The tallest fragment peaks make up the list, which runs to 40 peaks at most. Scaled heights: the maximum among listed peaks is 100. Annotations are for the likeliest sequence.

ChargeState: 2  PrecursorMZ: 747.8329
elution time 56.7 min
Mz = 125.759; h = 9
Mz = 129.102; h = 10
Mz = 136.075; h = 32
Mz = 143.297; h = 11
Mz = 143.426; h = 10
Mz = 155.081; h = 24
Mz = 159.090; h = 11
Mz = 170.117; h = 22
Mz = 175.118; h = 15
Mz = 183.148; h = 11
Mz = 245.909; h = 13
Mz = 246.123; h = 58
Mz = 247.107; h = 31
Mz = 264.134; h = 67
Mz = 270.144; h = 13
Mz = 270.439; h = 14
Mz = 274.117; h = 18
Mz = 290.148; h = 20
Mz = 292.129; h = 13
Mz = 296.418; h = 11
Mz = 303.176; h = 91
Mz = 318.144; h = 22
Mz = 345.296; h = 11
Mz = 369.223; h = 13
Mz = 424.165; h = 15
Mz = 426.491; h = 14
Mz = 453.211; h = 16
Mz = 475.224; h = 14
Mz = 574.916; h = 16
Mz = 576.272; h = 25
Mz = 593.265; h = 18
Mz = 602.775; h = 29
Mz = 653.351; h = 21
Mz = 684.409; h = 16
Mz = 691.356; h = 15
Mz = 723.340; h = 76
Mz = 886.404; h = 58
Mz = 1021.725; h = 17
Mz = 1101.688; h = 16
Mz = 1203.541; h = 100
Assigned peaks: {"175.118": "y1", "303.176": "y3", "475.224": "y5", "576.272": "y6", "723.340": "y7", "886.404": "y8", "1203.541": "y11", "292.129": "b2", "593.265": "y11-H2O^2", "274.117": "b2-H2O", "264.134": "a2", "155.081": "internal PG", "318.144": "internal YPG", "136.075": "imm. Y"}
Rank 1: QYPGYYFTGDGAR
Conf.: very likely, 90%
Calculated mass: 1493.6575 Da
Neutral mass: 1493.651 Da
Residues the ladder does not order: Q1-Y2, P3-Y5, G9-D10, G11-A12

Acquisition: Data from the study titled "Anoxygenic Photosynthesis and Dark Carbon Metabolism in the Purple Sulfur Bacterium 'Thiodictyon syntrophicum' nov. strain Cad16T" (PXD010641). The biological material was derived from Candidatus Thiodictyon syntrophicum str. Cad16. Purple sulfur bacterium str. Cad16T cultures were incubated in dialysis bags in the Lake Cadagno chemocline for three months. Samples were taken during day (light) and night (dark) to compare the proteome by label-free quantitative proteomics. Experimental condition: strain: Cad16T; genome: GCA_002813775.1; material: cells from in situ dialysis bag culture; medium: autotrophic Pfennig's medium II; setting: Lake Cadagno chemocline, in situ. The proteins were cleaved with trypsin. The peptide ions were fragmented by HCD; the mass spectrometer was Q Exactive.